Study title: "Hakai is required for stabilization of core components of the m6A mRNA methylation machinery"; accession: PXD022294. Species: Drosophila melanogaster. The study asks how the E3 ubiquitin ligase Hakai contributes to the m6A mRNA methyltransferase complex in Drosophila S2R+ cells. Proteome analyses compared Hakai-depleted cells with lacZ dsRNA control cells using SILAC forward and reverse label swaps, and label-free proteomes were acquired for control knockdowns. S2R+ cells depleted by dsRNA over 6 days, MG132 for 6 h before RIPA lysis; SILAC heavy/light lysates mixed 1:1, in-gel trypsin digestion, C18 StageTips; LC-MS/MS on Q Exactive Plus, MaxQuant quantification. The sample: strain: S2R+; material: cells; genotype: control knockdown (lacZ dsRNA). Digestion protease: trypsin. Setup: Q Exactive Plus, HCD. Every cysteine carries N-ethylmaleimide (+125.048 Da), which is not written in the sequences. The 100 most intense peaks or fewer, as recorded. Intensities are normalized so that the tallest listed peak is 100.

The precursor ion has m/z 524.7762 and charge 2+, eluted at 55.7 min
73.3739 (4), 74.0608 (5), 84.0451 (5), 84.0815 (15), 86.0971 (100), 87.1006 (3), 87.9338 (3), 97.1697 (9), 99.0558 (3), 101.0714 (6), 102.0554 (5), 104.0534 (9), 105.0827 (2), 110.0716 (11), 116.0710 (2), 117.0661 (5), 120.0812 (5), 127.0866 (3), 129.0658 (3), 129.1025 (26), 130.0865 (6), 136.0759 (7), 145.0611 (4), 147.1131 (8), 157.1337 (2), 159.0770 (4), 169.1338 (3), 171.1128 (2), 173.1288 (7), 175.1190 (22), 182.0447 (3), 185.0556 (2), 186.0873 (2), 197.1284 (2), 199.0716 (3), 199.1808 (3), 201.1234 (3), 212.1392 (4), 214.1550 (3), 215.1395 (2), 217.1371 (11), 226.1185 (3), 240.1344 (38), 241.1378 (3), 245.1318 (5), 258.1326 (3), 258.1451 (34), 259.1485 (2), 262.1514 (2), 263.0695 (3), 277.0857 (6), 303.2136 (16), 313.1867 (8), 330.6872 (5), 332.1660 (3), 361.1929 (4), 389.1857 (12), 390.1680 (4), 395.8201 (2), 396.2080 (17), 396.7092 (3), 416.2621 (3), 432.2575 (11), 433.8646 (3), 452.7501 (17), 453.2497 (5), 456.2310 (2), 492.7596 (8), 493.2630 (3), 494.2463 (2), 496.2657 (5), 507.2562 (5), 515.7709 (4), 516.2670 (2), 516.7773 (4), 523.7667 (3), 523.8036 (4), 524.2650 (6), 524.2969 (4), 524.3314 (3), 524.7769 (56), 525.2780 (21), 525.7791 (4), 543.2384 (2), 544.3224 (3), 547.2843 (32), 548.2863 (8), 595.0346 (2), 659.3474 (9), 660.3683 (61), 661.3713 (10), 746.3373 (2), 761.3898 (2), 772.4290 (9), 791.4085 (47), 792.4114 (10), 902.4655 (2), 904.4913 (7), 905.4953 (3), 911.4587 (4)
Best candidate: GSLMIDEKR
Match confidence: 99%
Modifications: none | Calculated monoisotopic mass: 1047.5383 Da | Mass error: -0.4 ppm | Bonds covered: 8 of 8 | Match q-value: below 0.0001 | Neutral mass: 1047.538 Da | Order not shown by the fragments: none
Peak labels: y1 +R at 175.1190, y2 +K at 303.2136, y3 +E at 432.2575, y4 +D at 547.2843, y5 +I at 660.3683, y5²⁺ at 330.6872, y6 +M at 791.4085, y6²⁺ at 396.2080, y7 +L at 904.4913, y7²⁺ at 452.7501, y8²⁺ +S at 496.2657, b2 +GS at 145.0611, b3 +L at 258.1451, b4 +M at 389.1857, b7 +IDE at 746.3373, b3-H2O at 240.1344, a2 at 117.0661, a4 at 361.1929, prec-H2O²⁺ at 515.7709, prec²⁺ at 524.7769, SL-CO internal at 173.1288, SL internal at 201.1234, LM-CO internal at 217.1371, LM internal at 245.1318, SLM internal at 332.1660, Imm-E-H2O at 84.0451, Imm-K-NH3 at 84.0815, Imm-L/I at 86.0971, Imm-E at 102.0554, Imm-M at 104.0534, Imm-L/I isotope at 87.1006, b3-H2O isotope at 241.1378, b3 isotope at 259.1485, y6²⁺ isotope at 396.7092, y7²⁺ isotope at 453.2497, prec²⁺ isotope at 525.2780, prec²⁺ 2nd isotope at 525.7791, y4 isotope at 548.2863, y5 isotope at 661.3713, y6 isotope at 792.4114, y7 isotope at 905.4953
Looks chimeric with: M[Oxidation]EIDQQLR [z=2] - b2 at 277.0857, b3 at 390.1680, y3 at 416.2621, y4 at 544.3224, y5 at 659.3474, y6 at 772.4290